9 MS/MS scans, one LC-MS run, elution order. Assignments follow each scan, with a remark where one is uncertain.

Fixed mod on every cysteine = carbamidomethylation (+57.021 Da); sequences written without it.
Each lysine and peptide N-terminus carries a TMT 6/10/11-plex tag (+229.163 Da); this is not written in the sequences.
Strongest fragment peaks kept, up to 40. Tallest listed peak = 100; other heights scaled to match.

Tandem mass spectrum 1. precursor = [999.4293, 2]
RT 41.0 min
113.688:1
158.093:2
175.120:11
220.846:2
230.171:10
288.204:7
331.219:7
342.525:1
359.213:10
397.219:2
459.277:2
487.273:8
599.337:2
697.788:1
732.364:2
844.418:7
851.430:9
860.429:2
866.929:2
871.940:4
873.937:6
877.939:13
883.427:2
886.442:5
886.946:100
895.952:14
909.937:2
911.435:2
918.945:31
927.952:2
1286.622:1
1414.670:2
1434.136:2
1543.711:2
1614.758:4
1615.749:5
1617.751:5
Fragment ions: none made
Ranked matches: not identified

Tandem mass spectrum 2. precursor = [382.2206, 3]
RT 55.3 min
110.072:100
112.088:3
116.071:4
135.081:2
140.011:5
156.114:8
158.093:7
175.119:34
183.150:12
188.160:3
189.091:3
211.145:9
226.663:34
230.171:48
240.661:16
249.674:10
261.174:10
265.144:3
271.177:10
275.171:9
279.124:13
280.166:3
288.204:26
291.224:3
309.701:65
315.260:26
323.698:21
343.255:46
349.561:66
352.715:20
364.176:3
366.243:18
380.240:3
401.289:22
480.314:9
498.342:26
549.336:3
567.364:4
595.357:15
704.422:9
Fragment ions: 175.119: y1 | 288.204: y2 | 401.289: y3 | 498.342: y4 | 249.674: y4++ | 343.255: b1 | 480.314: b2 | 240.661: b2++ | 158.093: y1-NH3 | 271.177: y2-NH3 | 567.364: y5-H3PO4 | 704.422: y6-H3PO4 | 352.715: y6-H3PO4++ | 549.336: b3-H3PO4 | 275.171: b3-H3PO4++ | 323.698: b4-H3PO4++ | 380.240: b5-H3PO4++ | 315.260: a1 | 349.561: prec-H3PO4+++ | 183.150: internal-PI-CO | 211.145: internal-PI | 110.072: imm(H) | 112.088: imm(R-NH3) | 230.171: cleaved tag
Ranked matches: {"IHS[Phospho]PIIR": "very likely, 95%"}
Protein match: Bromodomain-containing protein 4 (Brd4, Q9ESU6)
Residues whose order the peaks leave open: none

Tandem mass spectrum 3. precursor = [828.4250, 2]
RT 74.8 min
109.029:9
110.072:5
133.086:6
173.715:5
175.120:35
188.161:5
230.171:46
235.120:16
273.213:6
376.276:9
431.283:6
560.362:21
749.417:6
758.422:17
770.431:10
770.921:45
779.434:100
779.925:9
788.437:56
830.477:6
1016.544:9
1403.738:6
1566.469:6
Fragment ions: none made
Ranked matches: unidentified

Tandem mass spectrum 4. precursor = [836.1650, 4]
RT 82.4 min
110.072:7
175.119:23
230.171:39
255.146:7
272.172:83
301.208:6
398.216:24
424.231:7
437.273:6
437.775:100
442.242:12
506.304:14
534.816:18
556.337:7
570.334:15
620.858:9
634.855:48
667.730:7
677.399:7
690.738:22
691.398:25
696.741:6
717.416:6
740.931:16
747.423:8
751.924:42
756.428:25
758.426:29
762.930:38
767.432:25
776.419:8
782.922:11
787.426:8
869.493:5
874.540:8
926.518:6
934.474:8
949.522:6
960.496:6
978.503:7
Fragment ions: none made
Ranked matches: none found

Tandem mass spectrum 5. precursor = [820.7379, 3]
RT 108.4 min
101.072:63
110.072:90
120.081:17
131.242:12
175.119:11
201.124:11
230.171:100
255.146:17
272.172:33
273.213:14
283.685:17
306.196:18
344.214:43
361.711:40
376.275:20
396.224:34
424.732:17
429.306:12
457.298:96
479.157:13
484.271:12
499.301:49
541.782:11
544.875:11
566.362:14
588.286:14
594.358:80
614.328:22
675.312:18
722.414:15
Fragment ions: none made
Ranked matches: no reliable match

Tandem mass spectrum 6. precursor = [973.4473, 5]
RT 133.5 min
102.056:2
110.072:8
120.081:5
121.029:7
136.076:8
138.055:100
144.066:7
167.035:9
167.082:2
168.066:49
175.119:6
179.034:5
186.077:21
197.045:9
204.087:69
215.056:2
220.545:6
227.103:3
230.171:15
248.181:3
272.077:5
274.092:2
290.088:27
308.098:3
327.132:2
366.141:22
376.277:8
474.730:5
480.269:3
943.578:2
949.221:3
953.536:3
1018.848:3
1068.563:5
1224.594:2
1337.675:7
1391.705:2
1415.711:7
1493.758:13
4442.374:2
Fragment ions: none made
Ranked matches: unknown

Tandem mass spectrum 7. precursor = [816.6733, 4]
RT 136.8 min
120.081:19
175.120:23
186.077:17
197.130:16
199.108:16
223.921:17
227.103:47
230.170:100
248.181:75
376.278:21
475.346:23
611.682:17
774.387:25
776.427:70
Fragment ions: none made
Ranked matches: not identified

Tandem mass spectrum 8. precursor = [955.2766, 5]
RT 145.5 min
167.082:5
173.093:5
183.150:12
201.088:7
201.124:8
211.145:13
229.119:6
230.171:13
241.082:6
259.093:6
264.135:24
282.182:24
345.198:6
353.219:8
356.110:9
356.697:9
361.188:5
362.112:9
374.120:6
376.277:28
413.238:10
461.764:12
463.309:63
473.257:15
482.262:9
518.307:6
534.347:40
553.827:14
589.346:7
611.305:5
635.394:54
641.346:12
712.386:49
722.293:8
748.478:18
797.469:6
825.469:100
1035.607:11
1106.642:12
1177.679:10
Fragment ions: none made
Ranked matches: none found

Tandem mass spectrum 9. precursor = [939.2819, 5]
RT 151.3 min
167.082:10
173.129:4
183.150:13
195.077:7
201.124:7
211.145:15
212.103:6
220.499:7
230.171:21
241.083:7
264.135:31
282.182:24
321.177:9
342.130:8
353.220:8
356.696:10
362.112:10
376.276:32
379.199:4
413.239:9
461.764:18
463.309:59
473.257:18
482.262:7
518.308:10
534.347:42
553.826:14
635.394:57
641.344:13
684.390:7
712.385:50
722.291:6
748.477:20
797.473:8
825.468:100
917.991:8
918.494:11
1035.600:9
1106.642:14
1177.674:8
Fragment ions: none made
Ranked matches: unassigned

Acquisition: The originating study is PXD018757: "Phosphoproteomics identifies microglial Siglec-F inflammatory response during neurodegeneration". Source organism: Mus musculus. Conditions of this sample: method: TMT labelled, phosphopeptide enrichment, LC-MS/MS. Proteins were proteolysed with trypsin. Peptides were fragmented with HCD.